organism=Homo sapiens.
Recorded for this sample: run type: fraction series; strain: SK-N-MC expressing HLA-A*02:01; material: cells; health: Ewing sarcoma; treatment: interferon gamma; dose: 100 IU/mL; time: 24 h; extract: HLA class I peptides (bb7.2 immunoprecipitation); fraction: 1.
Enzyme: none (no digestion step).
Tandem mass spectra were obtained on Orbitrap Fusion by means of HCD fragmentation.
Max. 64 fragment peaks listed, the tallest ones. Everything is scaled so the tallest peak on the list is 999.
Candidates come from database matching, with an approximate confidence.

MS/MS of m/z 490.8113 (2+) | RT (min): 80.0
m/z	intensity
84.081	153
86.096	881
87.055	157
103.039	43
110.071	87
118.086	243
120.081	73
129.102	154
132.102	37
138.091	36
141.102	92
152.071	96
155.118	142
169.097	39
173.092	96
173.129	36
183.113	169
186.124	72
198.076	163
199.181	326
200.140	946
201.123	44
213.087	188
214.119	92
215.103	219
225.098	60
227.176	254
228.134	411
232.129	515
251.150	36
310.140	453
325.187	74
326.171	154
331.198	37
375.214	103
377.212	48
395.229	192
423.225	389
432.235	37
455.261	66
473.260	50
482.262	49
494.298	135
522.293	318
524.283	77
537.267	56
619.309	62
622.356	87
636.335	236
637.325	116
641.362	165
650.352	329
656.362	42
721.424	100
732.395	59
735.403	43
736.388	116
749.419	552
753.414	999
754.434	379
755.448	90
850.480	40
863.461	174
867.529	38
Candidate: LLLSVSHLV [95%]
Chemical formula: C46H81N11O12 | Theoretical neutral mass: 979.6066 Da | Explained intensity: 21% | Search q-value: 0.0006 | From protein: Transmembrane protein 98 (TMEM98, Q9Y2Y6) | Organism: Homo sapiens | Measured neutral mass: 979.608 Da
Matched peaks: y1 at 118.086, y4 at 455.261, y4^2 at 228.134, y6 at 641.362, y8 at 867.529, b2 at 227.176, a2 at 199.181, immonium L/I at 86.096, immonium H at 110.071
Likely co-fragmented peptide: NLPPDLVNV (2+), giving y2 at 232.129, b3 at 325.187, y3 at 331.198, b5 at 537.267, b6 at 650.352, y6 at 656.362, b7 at 749.419, y7 at 753.414, b8 at 863.461